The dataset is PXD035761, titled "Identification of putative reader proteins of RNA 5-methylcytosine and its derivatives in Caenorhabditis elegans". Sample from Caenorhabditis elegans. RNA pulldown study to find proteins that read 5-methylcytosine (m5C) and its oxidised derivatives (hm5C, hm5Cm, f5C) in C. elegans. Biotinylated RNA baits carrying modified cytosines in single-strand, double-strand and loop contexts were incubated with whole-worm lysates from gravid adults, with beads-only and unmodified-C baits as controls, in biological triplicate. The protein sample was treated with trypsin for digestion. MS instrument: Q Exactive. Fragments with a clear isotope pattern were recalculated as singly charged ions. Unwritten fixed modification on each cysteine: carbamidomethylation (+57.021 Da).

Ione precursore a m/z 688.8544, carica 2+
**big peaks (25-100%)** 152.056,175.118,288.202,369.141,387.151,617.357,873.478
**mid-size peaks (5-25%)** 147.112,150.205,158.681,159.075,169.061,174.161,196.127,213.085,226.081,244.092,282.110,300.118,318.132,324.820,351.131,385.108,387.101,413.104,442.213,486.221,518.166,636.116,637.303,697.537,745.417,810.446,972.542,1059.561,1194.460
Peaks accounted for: 175.118 is y(1) +R; 288.202 is y(2) +I; 617.357 is y(5) +SIE; 745.417 is y(6) +Q; 873.478 is y(7) +Q; 972.542 is y(8) +V; 1059.561 is y(9) +S; 318.132 is b(3) +(+42.01)-TSS; 213.085 is b(2)-H2O; 300.118 is b(3)-H2O; 387.151 is b(4)-H2O; 486.221 is b(5)-H2O
Assignment: (+42.01)-TSSSVQQSIEIR, 99%
Calculated mass: 1375.6943 Da
Precursor error: -0.1 ppm
Intensity explained: 57%
Bonds covered: 7 of 11
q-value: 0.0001
From protein: 40S ribosomal protein S20 (C25D7.16, A8WHY4)
Position in protein: 2-13
Species: Caenorhabditis elegans
Order taken from the database: T1-S3, S8-E10